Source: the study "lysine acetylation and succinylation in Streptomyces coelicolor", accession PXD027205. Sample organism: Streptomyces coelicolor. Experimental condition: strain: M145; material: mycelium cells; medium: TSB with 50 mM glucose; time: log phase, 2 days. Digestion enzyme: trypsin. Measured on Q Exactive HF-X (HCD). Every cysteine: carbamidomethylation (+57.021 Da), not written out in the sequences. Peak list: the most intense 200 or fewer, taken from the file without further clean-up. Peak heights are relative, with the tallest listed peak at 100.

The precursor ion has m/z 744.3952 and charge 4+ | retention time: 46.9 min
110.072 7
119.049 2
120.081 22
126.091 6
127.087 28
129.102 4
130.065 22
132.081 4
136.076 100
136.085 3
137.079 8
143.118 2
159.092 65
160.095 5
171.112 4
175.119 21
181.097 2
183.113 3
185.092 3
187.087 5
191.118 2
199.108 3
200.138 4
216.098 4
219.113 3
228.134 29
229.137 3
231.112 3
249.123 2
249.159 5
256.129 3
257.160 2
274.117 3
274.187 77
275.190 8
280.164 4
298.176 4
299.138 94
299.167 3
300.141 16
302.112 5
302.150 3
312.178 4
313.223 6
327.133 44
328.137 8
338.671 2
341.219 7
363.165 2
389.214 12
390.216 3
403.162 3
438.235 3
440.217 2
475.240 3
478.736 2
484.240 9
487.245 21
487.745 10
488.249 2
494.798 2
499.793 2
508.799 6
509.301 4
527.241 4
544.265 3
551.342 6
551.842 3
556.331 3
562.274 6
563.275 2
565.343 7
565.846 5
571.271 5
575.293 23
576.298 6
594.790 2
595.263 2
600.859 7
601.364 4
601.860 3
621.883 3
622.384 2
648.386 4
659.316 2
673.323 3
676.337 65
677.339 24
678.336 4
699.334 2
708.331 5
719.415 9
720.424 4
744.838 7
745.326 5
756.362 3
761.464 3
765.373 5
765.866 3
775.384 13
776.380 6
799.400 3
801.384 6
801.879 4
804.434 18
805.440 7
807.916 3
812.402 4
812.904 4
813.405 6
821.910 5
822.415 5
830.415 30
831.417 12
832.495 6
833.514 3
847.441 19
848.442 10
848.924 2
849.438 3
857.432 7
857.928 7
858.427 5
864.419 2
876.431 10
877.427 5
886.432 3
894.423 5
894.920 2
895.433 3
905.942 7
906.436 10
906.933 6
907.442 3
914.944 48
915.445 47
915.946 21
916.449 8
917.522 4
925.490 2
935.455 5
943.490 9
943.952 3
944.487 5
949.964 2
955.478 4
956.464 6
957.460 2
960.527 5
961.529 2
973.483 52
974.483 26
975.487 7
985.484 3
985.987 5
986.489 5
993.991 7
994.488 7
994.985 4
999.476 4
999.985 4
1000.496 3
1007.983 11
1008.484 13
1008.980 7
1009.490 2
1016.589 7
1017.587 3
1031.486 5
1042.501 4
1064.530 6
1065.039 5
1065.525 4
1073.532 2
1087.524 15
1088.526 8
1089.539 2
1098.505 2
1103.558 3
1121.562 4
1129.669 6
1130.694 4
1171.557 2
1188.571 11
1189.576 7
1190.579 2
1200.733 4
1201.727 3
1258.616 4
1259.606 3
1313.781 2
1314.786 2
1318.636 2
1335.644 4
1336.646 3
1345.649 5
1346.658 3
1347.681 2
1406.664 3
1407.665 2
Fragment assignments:
175.12 y1 +R
312.18 y2 +H
475.24 y3 +Y
562.27 y4 +S
775.38 y6 +VN
876.43 y7 +T
973.48 y8 +P
487.25 y8++
1087.52 y9 +N
544.27 y9++
1188.57 y10 +T
594.79 y10++
1335.64 y11 +F
327.13 b2 +YY
440.22 b3 +I
955.48 y8-H2O
956.46 y8-NH3
478.74 y8-NH3++
1171.56 y10-NH3
659.32 y11-H2O++
807.92 y14-H2O++
299.14 a2
228.13 IGG internal
256.13 APS internal
280.16 PSL-H2O internal
298.18 PSL internal
341.22 IGGI internal
363.17 FTN internal
110.07 immonium H
120.08 immonium F
126.09 immonium K(ac)-NH3
136.08 immonium Y
143.12 immonium K(ac)
137.08 immonium Y iso1
229.14 IGG internal iso1
300.14 a2 iso1
328.14 b2 iso1
487.75 y8++ iso1
488.25 y8++ iso2
563.28 y4 iso1
877.43 y7 iso1
957.46 y8-NH3 iso1
974.48 y8 iso1
975.49 y8 iso2
1088.53 y9 iso1
1089.54 y9 iso2
1189.58 y10 iso1
1190.58 y10 iso2
1336.65 y11 iso1
Putative peptide: YYIGGILK(+42.01)HAPSLLAFTNPTVNSYHR
Est. probability: 0.90
Mods: acetylation on K8
Formula: C139H208N36O37
Error: +0.5 ppm
Bonds covered: 12 of 25
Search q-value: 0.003
From protein: Glutamine synthetase (glnA, P15106)
Location: 295-320
Species: Streptomyces coelicolor
Observed mass: 2973.552 Da
Residues whose order the peaks leave open: G4-A15, V21-N22